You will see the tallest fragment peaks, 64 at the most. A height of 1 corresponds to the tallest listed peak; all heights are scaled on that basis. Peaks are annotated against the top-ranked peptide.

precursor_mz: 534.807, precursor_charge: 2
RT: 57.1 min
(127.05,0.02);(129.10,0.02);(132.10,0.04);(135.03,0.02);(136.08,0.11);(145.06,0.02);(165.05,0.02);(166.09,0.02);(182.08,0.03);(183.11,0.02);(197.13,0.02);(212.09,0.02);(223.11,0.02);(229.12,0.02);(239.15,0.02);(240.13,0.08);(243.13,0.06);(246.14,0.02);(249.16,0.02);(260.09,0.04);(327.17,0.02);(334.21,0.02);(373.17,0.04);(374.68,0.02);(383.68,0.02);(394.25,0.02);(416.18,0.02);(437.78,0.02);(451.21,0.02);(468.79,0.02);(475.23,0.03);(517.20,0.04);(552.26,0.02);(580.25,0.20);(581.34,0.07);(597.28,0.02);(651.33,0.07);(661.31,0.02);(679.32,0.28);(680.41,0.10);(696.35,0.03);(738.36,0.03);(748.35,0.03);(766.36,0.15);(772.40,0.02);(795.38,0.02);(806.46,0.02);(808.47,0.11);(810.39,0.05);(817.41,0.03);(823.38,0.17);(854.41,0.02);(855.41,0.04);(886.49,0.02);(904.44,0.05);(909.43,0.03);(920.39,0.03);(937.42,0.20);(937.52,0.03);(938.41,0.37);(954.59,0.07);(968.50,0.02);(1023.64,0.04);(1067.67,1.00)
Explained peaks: 132.10 y1 +I; 581.34 b5; 680.41 b6 +V; 808.47 b7 +Q; 937.52 b8 +E; 243.13 y2-H2O; 239.15 b2-NH3
Ranked matches:
- VRPEVVQEI, 0.90
Mods: none
Formula: C47H81N13O15
Calculated mass: 1067.5975 Da
Intensity explained: 10%
Backbone bonds with an ion: 4 of 8
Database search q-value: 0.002
From protein: Kinase suppressor of Ras 1 (KSR1, Q8IVT5)
Residues: 118-126
Likely interfering peptide: RYMEVSGNL (2+), giving 246.14 y2; 451.21 b3; 580.25 b4; 679.32 b5; 766.36 b6; 823.38 b7; 937.42 b8

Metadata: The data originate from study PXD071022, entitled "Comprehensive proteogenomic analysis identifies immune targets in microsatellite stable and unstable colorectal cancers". The sample originates from Homo sapiens. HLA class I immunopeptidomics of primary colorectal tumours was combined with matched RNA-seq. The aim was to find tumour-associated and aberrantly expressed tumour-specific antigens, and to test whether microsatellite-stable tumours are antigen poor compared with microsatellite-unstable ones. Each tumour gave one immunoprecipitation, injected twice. Sample conditions: material: primary tumor tissue (large intestine); clinical group: colorectal adenocarcinoma; extract: HLA class I peptides (W6/32 immunoprecipitation). The workflow contained no protease digestion step. Spectra from Orbitrap Ascend.